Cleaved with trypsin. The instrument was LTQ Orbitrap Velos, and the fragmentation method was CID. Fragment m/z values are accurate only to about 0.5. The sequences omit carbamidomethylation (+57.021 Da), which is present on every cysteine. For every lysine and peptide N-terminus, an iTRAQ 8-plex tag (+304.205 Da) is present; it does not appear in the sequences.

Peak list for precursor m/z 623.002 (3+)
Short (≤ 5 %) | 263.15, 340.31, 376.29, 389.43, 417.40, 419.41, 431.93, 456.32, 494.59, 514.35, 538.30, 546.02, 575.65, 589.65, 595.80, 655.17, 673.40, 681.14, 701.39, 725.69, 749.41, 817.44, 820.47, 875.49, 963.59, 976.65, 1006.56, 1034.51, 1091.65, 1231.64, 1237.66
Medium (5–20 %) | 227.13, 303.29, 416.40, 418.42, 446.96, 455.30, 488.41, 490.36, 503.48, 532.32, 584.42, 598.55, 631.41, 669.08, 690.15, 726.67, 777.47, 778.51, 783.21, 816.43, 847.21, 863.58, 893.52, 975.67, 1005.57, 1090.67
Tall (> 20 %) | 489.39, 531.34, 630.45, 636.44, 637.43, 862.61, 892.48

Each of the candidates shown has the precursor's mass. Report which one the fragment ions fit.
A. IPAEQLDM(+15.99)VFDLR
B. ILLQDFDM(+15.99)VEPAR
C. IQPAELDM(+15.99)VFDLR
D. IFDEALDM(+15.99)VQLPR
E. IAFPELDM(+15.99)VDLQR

E, namely IAFPELDM(+15.99)VDLQR.

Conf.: 99%
Peak identities:
y2: 303.29
y6++: 389.43
y3: 416.40
y3 isotope: 417.40
b1: 418.42
b1 isotope: 419.41
y7++: 446.96
b6++: 488.41
b2: 489.39
b2 isotope: 490.36
y8++: 503.48
y4-NH3: 514.35
y4: 531.34
y4 isotope: 532.32
b7++: 546.02
y5: 630.45
y5 isotope: 631.41
b3: 636.44
b3 isotope: 637.43
b9++: 669.08
y11++: 690.15
b10++: 726.67
y6: 777.47
y6 isotope: 778.51
b11++: 783.21
b12++: 847.21
b5: 862.61
b5 isotope: 863.58
y7-NH3: 875.49
y7: 892.48
y7 isotope: 893.52
b6: 975.67
b6 isotope: 976.65
y8: 1005.57
y8 isotope: 1006.56
b7: 1090.67
b7 isotope: 1091.65
y10: 1231.64
b8: 1237.66